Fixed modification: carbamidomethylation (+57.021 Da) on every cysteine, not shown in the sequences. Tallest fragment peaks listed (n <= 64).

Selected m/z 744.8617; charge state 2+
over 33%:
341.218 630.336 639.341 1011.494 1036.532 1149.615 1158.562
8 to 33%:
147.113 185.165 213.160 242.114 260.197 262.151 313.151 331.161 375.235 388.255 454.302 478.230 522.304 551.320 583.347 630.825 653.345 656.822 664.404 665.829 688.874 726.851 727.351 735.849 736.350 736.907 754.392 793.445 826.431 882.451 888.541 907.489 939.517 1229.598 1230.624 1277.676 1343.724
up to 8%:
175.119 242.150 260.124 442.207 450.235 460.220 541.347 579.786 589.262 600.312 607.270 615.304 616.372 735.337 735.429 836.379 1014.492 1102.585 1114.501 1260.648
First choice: ASTAFEQTMFLSR
Posterior probability: 99%
Precursor mass error: +0.7 ppm
Measured neutral mass: 1487.709 Da
Residues the ladder does not order: A1-S2
Peak annotations:
- y1, 175.12
- b3-H2O, 242.11
- b3, 260.12
- y2, 262.15
- b4-H2O, 313.15
- b4, 331.16
- y3, 375.24
- a5, 450.24
- b5-H2O, 460.22
- b5, 478.23
- y4, 522.30
- y9²⁺, 579.79
- b6-H2O, 589.26
- b6, 607.27
- y10²⁺, 615.30
- y5, 653.35
- y11-H2O²⁺, 656.82
- y11²⁺, 665.83
- b7, 735.34
- precursor-NH3²⁺, 736.35
- y6, 754.39
- b8, 836.38
- y7, 882.45
- y8, 1011.49
- y9, 1158.56
- y10, 1229.60

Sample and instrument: Conditions of this sample: run type: standard. Acquired with HCD fragmentation. Sample: chemically synthesised peptides.